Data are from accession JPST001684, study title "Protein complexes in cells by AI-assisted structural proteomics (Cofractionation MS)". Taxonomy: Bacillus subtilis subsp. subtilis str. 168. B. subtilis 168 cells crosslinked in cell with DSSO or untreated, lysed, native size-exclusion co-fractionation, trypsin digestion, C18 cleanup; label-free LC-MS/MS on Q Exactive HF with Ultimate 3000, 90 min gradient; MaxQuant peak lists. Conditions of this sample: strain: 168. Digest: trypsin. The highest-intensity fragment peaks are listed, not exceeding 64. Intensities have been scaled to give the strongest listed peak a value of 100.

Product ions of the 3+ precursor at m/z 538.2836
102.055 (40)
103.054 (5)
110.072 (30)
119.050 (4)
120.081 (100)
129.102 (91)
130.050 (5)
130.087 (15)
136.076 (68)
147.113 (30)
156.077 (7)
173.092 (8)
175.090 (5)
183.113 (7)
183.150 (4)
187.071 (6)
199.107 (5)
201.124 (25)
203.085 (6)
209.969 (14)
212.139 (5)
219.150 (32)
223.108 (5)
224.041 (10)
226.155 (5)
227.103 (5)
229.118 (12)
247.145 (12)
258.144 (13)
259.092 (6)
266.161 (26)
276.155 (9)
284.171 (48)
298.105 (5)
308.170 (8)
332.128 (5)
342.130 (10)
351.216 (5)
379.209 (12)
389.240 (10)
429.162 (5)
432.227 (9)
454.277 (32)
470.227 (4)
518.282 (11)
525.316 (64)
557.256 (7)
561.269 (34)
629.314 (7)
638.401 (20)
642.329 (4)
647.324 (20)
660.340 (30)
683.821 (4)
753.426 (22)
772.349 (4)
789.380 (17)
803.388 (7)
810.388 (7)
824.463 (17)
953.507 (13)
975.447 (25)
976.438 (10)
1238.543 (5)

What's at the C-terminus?
The residue is lysine (K).

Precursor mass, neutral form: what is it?
1611.829 Da, from (m/z − 1.00728) × 3.

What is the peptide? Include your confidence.
KTAMEVEADIAGIHK
Confidence: 99%

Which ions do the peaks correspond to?
147.113	y1
284.171	y2
454.277	y4
525.316	y5
638.401	y6
753.426	y7
824.463	y8
953.507	y9
432.227	b4
561.269	b5
660.340	b6
789.380	b7
975.447	b9
129.102	y1-H2O
130.087	y1-NH3
266.161	y2-H2O
518.282	y10-NH3++
212.139	b2-H2O
642.329	b6-H2O
772.349	b7-NH3
308.170	internal-GIH
332.128	internal-AME
379.209	internal-AGIH
102.055	imm. E
110.072	imm. H

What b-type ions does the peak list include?
b4, b5, b6, b7 and b9.